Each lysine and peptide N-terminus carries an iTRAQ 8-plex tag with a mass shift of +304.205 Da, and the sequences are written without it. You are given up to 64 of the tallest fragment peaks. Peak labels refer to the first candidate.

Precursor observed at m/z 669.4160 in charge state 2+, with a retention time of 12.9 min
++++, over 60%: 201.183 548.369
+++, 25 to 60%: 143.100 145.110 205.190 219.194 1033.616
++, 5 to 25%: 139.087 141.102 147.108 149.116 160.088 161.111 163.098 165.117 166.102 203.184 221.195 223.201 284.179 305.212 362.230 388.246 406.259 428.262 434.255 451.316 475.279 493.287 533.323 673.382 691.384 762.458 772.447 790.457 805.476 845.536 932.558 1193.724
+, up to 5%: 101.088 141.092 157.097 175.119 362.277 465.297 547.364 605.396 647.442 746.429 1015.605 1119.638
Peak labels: [(548.369, "y(2)"), (406.259, "b(1)"), (790.457, "b(5)"), (451.316, "y(1)"), (493.287, "b(2)"), (305.212, "whole tag"), (845.536, "y(5)"), (762.458, "a(5)"), (475.279, "b(2)-H2O"), (772.447, "b(5)-H2O"), (932.558, "y(6)"), (691.384, "b(4)"), (673.382, "b(4)-H2O"), (647.442, "y(3)"), (465.297, "a(2)")]
Suggested sequence: TSPTVPK (0.99)
Precursor mass error: -0.1 ppm; Matched intensity: 33%; Bond coverage: 5 of 6; Protein: Microtubule-associated protein RP/EB family member 3 (A0A3Q1HUN0); Residues: 146-152

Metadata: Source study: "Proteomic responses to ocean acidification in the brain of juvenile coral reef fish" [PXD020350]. Taxon: Acanthochromis polyacanthus. Experimental condition: material: whole brain; time: juvenile, 5 weeks old; extract: protein, tryptic peptides, SCX fractionated; mixed channels: control and elevated CO2 (short-term, long-term, inter-generational) for sensitive and tolerant parental phenotypes. Digestion enzyme: trypsin. What were the spectra measured on? Q Exactive HF.